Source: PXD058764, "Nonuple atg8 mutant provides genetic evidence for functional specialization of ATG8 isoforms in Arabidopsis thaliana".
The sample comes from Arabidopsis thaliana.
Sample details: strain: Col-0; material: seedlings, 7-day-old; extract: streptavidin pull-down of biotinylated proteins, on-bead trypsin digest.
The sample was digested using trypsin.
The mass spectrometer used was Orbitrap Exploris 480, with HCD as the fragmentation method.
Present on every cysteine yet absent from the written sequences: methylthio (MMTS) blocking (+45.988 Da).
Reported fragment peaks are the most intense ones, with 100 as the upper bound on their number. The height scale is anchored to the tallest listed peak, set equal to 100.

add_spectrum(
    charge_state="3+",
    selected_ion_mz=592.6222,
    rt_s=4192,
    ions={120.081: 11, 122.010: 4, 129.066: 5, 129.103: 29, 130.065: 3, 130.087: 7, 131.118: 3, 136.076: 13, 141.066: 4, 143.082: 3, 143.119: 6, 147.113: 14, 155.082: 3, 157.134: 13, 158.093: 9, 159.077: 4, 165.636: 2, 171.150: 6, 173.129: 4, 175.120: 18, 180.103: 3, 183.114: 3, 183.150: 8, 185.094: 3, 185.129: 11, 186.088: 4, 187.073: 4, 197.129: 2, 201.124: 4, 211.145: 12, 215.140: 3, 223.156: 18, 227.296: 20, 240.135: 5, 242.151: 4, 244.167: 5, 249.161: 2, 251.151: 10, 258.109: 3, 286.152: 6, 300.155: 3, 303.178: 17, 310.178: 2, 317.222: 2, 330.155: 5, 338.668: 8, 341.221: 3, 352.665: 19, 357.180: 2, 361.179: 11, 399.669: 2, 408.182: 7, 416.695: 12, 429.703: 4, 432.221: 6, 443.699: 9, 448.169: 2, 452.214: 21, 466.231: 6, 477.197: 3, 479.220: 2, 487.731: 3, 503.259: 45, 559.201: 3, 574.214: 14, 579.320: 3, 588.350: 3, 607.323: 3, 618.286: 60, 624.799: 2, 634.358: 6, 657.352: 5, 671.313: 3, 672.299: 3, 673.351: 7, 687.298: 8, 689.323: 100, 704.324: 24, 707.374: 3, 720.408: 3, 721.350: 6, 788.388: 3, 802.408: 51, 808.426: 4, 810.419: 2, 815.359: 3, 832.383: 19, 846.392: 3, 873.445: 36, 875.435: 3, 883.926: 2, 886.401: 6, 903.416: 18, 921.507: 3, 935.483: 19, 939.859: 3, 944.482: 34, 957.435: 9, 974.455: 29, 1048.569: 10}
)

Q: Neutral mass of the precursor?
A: 1774.845 Da = 3 × (m/z − 1.00728).

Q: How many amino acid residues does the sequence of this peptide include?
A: Residues: 16.

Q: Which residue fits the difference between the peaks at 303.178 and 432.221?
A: The two peaks differ by 129.043; this matches glutamate (E), residue mass 129.043.

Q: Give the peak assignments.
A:
  175.120 y1 +R
  303.178 y2 +Q
  432.221 y3 +E
  503.259 y4 +A
  618.286 y5 +D
  689.323 y6 +A
  802.408 y7 +I
  873.445 y8 +A
  944.482 y9 +A
  477.197 b4
  704.324 b6 +NL
  352.665 b6^2+
  832.383 b7 +Q
  416.695 b7^2+
  903.416 b8 +A
  452.214 b8^2+
  974.455 b9 +A
  487.731 b9^2+
  158.093 y1-NH3
  286.152 y2-NH3
  671.313 y6-H2O
  672.299 y6-NH3
  240.135 b2-NH3
  120.081 b2-H2O^2+
  574.214 b5-NH3
  687.298 b6-NH3
  815.359 b7-NH3
  408.182 b7-NH3^2+
  886.401 b8-NH3
  443.699 b8-NH3^2+
  957.435 b9-NH3
  479.220 b9-NH3^2+
  143.082 AA internal
  157.134 AI-CO internal
  159.077 AD-CO internal
  185.129 AI internal
  186.088 AN internal
  187.073 AD internal
  242.151 LQ internal
  258.109 EQ internal
  300.155 IAD internal
  448.169 CANL internal

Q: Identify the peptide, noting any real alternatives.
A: {"KQCANLQAAIADAEQR": "99%"}

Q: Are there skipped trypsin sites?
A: n = 1; after K1.

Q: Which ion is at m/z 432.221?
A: At m/z 432.221 the ion is y3, which denotes the last 3 residues (EQR), charge 1+.

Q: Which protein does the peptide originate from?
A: Keratin, type II cytoskeletal 6A (KRT6A, P02538, Homo sapiens), residues 400 to 415 (not unique: other genes encoding it, 1).

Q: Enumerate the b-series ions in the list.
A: b4, b6, b7, b8 and b9.